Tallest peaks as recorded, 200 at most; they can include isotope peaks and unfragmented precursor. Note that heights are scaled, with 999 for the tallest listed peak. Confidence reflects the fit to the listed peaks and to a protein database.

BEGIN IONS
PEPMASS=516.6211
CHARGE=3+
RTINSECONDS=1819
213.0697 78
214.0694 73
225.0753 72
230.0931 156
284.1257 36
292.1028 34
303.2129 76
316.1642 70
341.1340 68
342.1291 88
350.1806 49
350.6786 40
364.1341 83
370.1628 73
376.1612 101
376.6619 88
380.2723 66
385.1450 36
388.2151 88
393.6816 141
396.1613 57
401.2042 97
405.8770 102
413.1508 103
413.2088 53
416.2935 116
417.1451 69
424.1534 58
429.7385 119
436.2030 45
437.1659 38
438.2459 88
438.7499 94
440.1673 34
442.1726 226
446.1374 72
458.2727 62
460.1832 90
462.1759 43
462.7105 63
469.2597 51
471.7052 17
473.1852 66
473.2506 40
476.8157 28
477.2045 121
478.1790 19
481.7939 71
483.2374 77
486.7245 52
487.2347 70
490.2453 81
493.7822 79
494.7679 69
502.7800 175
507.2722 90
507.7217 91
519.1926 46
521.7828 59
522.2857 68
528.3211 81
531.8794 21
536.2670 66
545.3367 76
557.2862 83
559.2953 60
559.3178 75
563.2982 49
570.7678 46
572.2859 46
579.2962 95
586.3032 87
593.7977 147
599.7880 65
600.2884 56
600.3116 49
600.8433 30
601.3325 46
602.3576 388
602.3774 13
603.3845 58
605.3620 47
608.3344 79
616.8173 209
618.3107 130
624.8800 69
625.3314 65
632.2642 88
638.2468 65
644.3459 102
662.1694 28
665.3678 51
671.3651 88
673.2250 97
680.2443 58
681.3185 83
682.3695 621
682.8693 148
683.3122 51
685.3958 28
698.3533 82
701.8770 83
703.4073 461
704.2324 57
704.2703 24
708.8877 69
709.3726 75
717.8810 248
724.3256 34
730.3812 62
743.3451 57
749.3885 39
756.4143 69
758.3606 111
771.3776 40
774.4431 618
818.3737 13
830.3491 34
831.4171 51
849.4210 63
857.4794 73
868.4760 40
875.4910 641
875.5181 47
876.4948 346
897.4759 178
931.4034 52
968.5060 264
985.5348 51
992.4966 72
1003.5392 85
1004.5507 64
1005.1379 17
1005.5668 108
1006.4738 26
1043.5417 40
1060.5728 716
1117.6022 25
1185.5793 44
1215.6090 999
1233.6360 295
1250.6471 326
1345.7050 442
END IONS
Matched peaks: y2 +KR at 303.2129 | y3 +L at 416.2935 | y4 +E at 545.3367 | y5 +G at 602.3576 | y6 +T at 703.4073 | y7 +A at 774.4431 | y8 +T at 875.4910 | y8^2 at 438.2459 | y9 +Q at 1003.5392 | y10 +G at 1060.5728 | y11 +W[Trp->Kynurenin] at 1250.6471 | y12^2 +I at 682.3695 | y13^2 +A at 717.8810 | y4-NH3 at 528.3211 | y6-H2O at 685.3958 | y8-H2O at 857.4794 | y8-NH3^2 at 429.7385 | y9-H2O at 985.5348 | y10-NH3 at 1043.5417 | y10-H2O^2 at 521.7828 | y10-NH3^2 at 522.2857 | y11-NH3 at 1233.6360 | y11-H2O^2 at 616.8173 | y12-H2O at 1345.7050 | y13-H2O^2 at 708.8877 | y13-NH3^2 at 709.3726 | b7-H2O at 756.4143 | internal W[Trp->Kynurenin]GQ at 376.1612 | internal TGEL at 401.2042 | internal W[Trp->Kynurenin]GQT at 477.2045 | y8^2 iso1 at 438.7499 | y12^2 iso1 at 682.8693 | y8 iso1 at 876.4948 | y9 iso1 at 1004.5507
Likeliest peptide: LAIW[Trp->Kynurenin]GQTATGELKR
Confidence: very likely
Could also be: none in contention
Modified residues: oxidation to kynurenine on W4
Chemical formula: C68H114N20O21
Calculated mass: 1546.8467 Da
Matched intensity: 46%
Bonds covered: 12 of 13
Protein match: TonB-dependent receptor (CCNA_01859, A0A0H3C8C8)
Position in protein: 501-514
Protein's organism: Caulobacter vibrioides
Precursor neutral mass: 1546.841 Da
Residues the ladder does not order: K13-R14

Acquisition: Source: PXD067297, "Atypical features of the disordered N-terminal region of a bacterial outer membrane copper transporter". The biological material was derived from Caulobacter vibrioides NA1000. Recorded for this sample: strain: NA1000; medium: PYE. The protease used was trypsin. The mass spectrometer used for acquisition was timsTOF Pro.